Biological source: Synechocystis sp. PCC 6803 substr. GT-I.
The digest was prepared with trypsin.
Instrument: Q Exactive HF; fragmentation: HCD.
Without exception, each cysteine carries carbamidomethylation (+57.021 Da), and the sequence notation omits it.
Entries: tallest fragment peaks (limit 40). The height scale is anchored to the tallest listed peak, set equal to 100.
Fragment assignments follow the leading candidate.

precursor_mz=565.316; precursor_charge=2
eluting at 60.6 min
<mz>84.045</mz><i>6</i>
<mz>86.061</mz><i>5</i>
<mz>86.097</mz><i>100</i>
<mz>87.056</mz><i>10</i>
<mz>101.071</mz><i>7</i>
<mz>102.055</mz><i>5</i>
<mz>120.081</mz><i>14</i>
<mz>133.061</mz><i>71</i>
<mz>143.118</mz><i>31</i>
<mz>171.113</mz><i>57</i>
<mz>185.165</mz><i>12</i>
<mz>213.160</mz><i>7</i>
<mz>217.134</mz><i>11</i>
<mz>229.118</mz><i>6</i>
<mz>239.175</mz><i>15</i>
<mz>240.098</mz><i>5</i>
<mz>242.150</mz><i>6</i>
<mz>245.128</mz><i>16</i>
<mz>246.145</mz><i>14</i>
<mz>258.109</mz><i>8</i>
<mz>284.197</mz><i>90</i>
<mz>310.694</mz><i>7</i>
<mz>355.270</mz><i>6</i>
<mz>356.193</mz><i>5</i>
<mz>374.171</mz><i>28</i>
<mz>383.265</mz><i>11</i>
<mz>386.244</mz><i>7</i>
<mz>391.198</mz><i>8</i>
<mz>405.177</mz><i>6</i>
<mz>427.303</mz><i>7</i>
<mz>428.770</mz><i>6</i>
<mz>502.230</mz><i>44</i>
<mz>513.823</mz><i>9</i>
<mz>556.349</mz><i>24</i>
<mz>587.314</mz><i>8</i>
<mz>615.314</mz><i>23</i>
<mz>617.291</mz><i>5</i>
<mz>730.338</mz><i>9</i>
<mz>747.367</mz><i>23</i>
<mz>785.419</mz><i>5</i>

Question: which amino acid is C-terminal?
Asparagine, written N.

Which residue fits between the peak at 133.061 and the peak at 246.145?
Gap 113.084: leucine or isoleucine (L/I), residue mass 113.084.

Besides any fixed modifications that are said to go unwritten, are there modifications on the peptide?
No.

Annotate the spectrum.
| m/z | ion |
|---|---|
| 133.06 | y1 +N |
| 246.15 | y2 +L |
| 747.37 | y6 |
| 171.11 | b2 +AV |
| 284.20 | b3 +I |
| 383.27 | b4 +V |
| 229.12 | y2-NH3 |
| 356.19 | y3-H2O |
| 730.34 | y6-NH3 |
| 143.12 | a2 |
| 355.27 | a4 |
| 185.17 | internal-VI-CO |
| 213.16 | internal-VI |
| 217.13 | internal-PF-CO |
| 240.10 | internal-EQ-H2O |
| 242.15 | internal-QL |
| 245.13 | internal-PF |
| 258.11 | internal-EQ |
| 374.17 | internal-PFE |
| 405.18 | internal-FEQ |
| 502.23 | internal-PFEQ |
| 615.31 | internal-PFEQL |
| 84.05 | immonium E-H2O |
| 86.10 | immonium L/I |
| 87.06 | immonium N |
| 101.07 | immonium Q |
| 102.06 | immonium E |
| 120.08 | immonium F |

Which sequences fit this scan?
AVIVPFEQLN
Assignment confidence: 0.99

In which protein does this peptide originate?
Phycobilisome 32.1 kDa linker polypeptide, phycocyanin-associated, rod 1 (cpcC1, P73203), residues 260 to 269.

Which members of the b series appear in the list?
b2, b3 and b4.

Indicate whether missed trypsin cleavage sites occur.
No site was missed.

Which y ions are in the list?
y1, y2 and y6.